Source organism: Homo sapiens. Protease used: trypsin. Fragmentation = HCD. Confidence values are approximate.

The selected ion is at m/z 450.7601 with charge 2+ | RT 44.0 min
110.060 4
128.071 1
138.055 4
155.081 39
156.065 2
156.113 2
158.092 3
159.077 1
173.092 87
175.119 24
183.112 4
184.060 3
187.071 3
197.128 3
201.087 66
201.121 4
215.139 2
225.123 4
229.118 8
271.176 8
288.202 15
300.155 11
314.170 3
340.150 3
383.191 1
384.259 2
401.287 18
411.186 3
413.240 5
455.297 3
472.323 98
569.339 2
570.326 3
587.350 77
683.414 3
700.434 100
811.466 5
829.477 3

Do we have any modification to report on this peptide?
No, nothing to report.

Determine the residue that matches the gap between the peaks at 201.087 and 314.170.
The interval measures 113.083 and matches leucine or isoleucine (L/I), residue mass 113.084.

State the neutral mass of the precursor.
By the relation M = (m/z − 1.00728) × 2, M is 899.506 Da.

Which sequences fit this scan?
AELDALLR (almost certain)

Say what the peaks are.
  158.09 y1-NH3
  159.08 int. DA-CO
  173.09 a2
  175.12 y1
  187.07 int. DA
  201.09 b2
  201.12 int. LD-CO
  229.12 int. LD
  271.18 y2-NH3
  288.20 y2
  300.16 int. LDA
  314.17 b3
  384.26 y3-NH3
  401.29 y3
  411.19 b4-H2O
  413.24 int. LDAL
  455.30 y4-NH3
  472.32 y4
  569.34 y5-H2O
  570.33 y5-NH3
  587.35 y5
  683.41 y6-NH3
  700.43 y6
  811.47 y7-H2O
  829.48 y7

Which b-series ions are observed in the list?
b2 and b3.

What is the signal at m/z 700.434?
Ion: y6. m/z: 700.434. Corresponds to the last 6 residues (LDALLR), charge 1+.